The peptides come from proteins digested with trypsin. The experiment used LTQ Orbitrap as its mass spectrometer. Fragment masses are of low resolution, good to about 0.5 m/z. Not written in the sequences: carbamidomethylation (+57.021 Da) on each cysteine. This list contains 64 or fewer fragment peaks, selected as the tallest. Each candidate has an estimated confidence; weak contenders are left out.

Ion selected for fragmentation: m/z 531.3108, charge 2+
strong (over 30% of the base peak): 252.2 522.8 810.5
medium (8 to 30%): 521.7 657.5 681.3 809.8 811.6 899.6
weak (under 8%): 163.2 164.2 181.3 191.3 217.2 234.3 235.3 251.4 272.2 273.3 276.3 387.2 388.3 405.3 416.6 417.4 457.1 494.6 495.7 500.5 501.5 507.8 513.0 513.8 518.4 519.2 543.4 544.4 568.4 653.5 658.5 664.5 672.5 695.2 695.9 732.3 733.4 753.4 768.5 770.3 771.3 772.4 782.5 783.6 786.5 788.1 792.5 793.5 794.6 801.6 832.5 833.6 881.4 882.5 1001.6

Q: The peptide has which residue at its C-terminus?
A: Arginine, symbol R.

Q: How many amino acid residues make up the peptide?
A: It has 8 residues.

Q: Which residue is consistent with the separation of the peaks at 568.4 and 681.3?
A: That is a gap of 112.9, so it matches leucine or isoleucine (L/I) (residue mass 113.1).

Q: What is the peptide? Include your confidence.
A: R[+6.0201]IEYIEAR[+6.0201]
How sure: 99%

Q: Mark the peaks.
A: y1 181.3; y2 252.2; y5 657.5; y6 786.5; y7 899.6; b3 405.3; b4 568.4; b5 681.3; b6 810.5; y2-NH3 235.3; b6-NH3 793.5; a6 782.5; y5 13C 658.5; b6-NH3 13C 794.6; b6 13C 811.6

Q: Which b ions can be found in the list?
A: b3, b4, b5 and b6.

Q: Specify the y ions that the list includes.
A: y1, y2, y5, y6 and y7.

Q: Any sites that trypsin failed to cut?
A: Missed sites: 0.